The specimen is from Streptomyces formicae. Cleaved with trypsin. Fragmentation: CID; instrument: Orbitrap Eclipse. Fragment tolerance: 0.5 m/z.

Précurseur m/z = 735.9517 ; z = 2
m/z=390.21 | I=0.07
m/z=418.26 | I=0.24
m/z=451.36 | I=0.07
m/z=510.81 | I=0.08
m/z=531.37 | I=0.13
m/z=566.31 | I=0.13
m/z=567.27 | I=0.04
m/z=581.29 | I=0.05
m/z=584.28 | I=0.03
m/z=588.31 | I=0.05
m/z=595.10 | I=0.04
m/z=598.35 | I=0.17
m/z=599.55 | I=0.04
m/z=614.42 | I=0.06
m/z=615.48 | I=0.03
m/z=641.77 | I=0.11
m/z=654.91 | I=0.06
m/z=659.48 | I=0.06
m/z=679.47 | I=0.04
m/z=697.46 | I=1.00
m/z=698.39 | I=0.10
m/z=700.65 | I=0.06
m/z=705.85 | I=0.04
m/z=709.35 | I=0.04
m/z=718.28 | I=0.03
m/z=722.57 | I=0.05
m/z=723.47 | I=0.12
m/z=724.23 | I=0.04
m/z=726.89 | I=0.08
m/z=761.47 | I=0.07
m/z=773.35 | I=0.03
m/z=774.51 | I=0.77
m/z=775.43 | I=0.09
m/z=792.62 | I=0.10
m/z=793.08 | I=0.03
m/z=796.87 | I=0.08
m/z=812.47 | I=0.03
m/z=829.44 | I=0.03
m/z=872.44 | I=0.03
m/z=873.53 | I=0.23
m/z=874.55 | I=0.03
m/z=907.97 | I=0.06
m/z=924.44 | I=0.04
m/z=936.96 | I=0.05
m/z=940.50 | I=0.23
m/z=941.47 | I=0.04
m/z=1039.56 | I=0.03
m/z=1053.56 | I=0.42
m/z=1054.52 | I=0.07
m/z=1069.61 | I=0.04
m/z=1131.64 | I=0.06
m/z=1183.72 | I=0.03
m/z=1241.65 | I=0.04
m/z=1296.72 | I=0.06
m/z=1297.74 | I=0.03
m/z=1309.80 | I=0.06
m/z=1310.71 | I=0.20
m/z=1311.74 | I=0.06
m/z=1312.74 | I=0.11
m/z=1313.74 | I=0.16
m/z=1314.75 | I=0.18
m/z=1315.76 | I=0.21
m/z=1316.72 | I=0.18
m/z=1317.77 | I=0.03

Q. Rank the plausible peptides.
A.
1. (+304.21)-LLGADVPVNLR - high

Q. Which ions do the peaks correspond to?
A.
390.21	a1
418.26	b1
531.37	b2
581.29	y5-NH3
588.31	b3
598.35	y5
659.48	b4
697.46	y6
698.39	y6 iso1
726.89	p-H2O^2
774.51	b5
775.43	b5 iso1
812.47	y7
873.53	b6
874.55	b6 iso1
940.50	y9
941.47	y9 iso1
1053.56	y10
1054.52	y10 iso1
1069.61	b8
1183.72	b9
1296.72	b10
1297.74	b10 iso1

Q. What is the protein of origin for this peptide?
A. Malate dehydrogenase (mdh, A0A291QDZ5), residues 30 to 40.

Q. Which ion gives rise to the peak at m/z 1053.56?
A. For m/z 1053.56, the assignment is y10: the last 10 residues (LGADVPVNLR), charge 1+.